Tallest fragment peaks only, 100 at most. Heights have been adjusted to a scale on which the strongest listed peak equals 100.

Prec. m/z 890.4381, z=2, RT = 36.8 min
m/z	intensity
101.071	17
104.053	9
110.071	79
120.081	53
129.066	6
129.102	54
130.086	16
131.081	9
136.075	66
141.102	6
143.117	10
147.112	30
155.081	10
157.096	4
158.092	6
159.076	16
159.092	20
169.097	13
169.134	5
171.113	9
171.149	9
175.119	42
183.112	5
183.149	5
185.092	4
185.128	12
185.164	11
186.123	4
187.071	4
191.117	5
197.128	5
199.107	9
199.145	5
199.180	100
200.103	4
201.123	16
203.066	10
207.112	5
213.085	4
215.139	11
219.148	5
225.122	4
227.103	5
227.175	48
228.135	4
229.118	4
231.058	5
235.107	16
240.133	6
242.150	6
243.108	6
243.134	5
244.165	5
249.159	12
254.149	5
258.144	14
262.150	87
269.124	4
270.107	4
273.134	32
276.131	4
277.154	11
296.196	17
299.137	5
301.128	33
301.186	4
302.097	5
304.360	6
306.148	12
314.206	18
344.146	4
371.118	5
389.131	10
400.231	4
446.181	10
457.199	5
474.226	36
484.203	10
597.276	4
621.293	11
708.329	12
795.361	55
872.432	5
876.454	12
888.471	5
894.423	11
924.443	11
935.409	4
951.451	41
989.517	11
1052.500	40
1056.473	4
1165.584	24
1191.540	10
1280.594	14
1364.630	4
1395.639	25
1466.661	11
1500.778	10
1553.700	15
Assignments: 120.081 is immonium F | 129.102 is GV-CO internal | 131.081 is SA-CO internal | 157.096 is GV internal | 158.092 is y1-NH3 | 159.076 is SA internal | 175.119 is y1 | 183.112 is IS-H2O internal | 185.092 is PD-CO internal | 187.071 is AN[+0.9840] internal | 197.128 is LT-H2O internal | 199.180 is a2 | 201.123 is IS internal | 203.066 is DS internal | 207.112 is SF-CO internal | 213.085 is PD internal | 215.139 is LT internal | 227.175 is b2 | 229.118 is DL internal | 231.058 is N[+0.9840]D internal | 235.107 is SF internal | 240.133 is TGV-H2O internal | 258.144 is TGV internal | 262.150 is y2 | 296.196 is b3-H2O | 302.097 is AN[+0.9840]D internal | 314.206 is b3 | 344.146 is N[+0.9840]DL internal | 389.131 is SAN[+0.9840]D internal | 457.199 is y4-NH3 | 474.226 is y4 | 621.293 is y5 | 708.329 is y6 | 795.361 is y7 | 894.423 is y8 | 951.451 is y9 | 1052.500 is y10 | 1165.584 is y11 | 1280.594 is y12 | 1395.639 is y13 | 1466.661 is y14 | 1553.700 is y15
Plausible peptides:
  LISAN[+0.9840]DLTGVSSFPDSR (prob. 99%)
Modified residues: deamidation on N5
Formula: C76H122N20O29
Calculated monoisotopic mass: 1778.8687 Da
Matched intensity: 58%
Residues whose order the peaks leave open: P14-D15

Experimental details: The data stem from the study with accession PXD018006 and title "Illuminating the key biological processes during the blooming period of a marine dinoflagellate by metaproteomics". Material from Prorocentrum donghaiense was analysed. Sample conditions: material: cells (field phytoplankton); setting: coastal sea, dinoflagellate bloom area; extract: tryptic peptides, high-pH reversed-phase fraction. The peptides result from digestion with trypsin. Fragmentation by HCD; spectra measured on Q Exactive HF.